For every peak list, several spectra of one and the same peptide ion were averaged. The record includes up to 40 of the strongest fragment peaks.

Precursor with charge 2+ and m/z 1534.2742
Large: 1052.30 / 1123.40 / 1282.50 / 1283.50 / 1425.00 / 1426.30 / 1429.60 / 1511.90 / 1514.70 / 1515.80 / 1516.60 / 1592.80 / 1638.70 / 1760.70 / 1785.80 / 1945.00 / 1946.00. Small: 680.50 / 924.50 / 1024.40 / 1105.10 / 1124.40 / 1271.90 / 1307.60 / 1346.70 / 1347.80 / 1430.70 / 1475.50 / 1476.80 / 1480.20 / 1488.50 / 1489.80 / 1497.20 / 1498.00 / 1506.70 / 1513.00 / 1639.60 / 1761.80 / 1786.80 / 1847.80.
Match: ILEAVGLQDIAPSPAYFPNFEDSTLFGR
Assignment confidence: 0.90
PTMs: none; Chemical formula: C142H211N33O43; Calculated monoisotopic mass: 3066.5339 Da; Share of listed intensity explained: 72%; Order not fixed by the main ion series: I1-V5, G6-I10, P14-A15, P18-R28
Assigned peaks: 1024.40 = a10 | 1052.30 = b10 | 1123.40 = b11 | 1124.40 = b11 M+1 | 1271.90 = y23++ | 1282.50 = y11 | 1283.50 = y11 M+1 | 1307.60 = b13 | 1429.60 = y12 | 1430.70 = y12 M+1 | 1475.50 = b15 | 1592.80 = y13 | 1638.70 = b16 | 1639.60 = b16 M+1 | 1760.70 = y15 | 1761.80 = y15 M+1 | 1785.80 = b17 | 1786.80 = b17 M+1 | 1847.80 = y16 | 1945.00 = y17 | 1946.00 = y17 M+1

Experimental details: Sample species: Rattus norvegicus. Frag. method: CID. Fragments were measured at unit resolution, so match them within 0.5 m/z.